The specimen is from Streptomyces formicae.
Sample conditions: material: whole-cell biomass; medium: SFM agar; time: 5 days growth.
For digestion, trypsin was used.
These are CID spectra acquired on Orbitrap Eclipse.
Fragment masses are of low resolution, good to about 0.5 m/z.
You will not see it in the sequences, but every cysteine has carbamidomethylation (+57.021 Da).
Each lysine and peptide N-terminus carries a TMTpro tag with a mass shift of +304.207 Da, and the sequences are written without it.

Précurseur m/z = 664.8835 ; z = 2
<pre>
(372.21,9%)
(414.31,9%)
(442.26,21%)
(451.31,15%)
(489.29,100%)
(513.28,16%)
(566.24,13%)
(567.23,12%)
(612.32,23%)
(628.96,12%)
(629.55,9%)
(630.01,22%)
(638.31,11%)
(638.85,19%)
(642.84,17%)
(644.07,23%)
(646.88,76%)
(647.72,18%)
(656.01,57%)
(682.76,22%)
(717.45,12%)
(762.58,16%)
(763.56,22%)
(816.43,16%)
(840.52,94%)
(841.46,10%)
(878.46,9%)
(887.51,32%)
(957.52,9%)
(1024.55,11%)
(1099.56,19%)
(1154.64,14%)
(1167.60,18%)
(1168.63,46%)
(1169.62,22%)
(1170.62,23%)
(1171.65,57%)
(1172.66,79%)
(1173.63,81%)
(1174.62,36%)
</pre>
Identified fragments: y4 489.29; y6 717.45; y7 816.43; y8 887.51; b1 442.26; b2 513.28; b3 612.32; b5 840.52; b8 1154.64; a1 414.31; prec-H2O++ 656.01; b5 iso1 841.46
Peptide call: HAVLDTNVR, secure, 99%
Calculated mass: 1327.7533 Da
Error: -0.6 ppm
Protein match: Adenine DNA glycosylase (KY5_4504c, A0A291QD25)
Location: 158-166
Neutral mass: 1327.752 Da
Stretches of unproven order: L4-D5, T6-V8